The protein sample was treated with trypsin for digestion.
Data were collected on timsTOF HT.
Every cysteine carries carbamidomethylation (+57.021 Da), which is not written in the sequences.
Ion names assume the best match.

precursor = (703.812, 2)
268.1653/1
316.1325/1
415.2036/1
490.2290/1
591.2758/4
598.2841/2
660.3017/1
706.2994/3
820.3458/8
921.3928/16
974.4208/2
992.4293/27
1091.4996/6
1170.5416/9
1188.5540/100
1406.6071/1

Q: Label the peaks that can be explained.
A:
ion	m/z
y(4)	490.2290
y(5)	591.2758
y(6)	706.2994
y(7)	820.3458
y(8)	921.3928
y(9)	992.4293
y(10)	1091.4996
y(11)	1188.5540
y(12)++	660.3017
b(3)	316.1325
b(4)	415.2036
y(9)-H2O	974.4208
y(11)-H2O	1170.5416
internal PVA	268.1653
internal PVATND	598.2841

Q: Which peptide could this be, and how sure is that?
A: SMPVATNDTEEGR, probability 0.99

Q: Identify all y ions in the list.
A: y4, y5, y6, y7, y8, y9, y10, y11 and y12.